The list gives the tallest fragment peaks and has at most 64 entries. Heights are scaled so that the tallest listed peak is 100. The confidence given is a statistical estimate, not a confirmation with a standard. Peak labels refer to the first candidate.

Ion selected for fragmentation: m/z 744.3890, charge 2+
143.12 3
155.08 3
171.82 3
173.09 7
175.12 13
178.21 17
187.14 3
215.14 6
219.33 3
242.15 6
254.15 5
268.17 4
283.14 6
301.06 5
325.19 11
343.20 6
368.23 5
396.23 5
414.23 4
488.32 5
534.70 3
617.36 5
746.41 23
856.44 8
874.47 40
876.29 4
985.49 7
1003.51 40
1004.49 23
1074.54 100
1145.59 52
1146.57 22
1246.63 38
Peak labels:
m/z 175.12: y1
m/z 488.32: y4
m/z 617.36: y5
m/z 746.41: y6
m/z 874.47: y7
m/z 1003.51: y8
m/z 1074.54: y9
m/z 1145.59: y10
m/z 1246.63: y11
m/z 242.15: b3
m/z 343.20: b4
m/z 414.23: b5
m/z 856.44: y7-18
m/z 985.49: y8-18
m/z 325.19: b4-18
m/z 396.23: b5-18
m/z 155.08: int TA-18
m/z 173.09: int TA
m/z 187.14: int LT-28
m/z 215.14: int LT
Assignment: AGLTAAEQEESLLR (prob. 99%)
Formula: C62H106N18O24
Calculated monoisotopic mass: 1486.7627 Da
Share of listed intensity explained: 79%
Bonds covered: 9 of 13
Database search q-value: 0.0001
Neutral mass: 1486.763 Da

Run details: Species listed for the study: Spodoptera frugiperda and Trichoplusia ni. Conditions of this sample: strain: High Five; material: cells; extract: tryptic peptides, high pH reversed-phase prefractionated; method: MaxQuant Andromeda peak list, HCD FTMS. enzyme=trypsin. Multiply charged fragments may be listed at their singly charged m/z, since the data were charge-deconvoluted.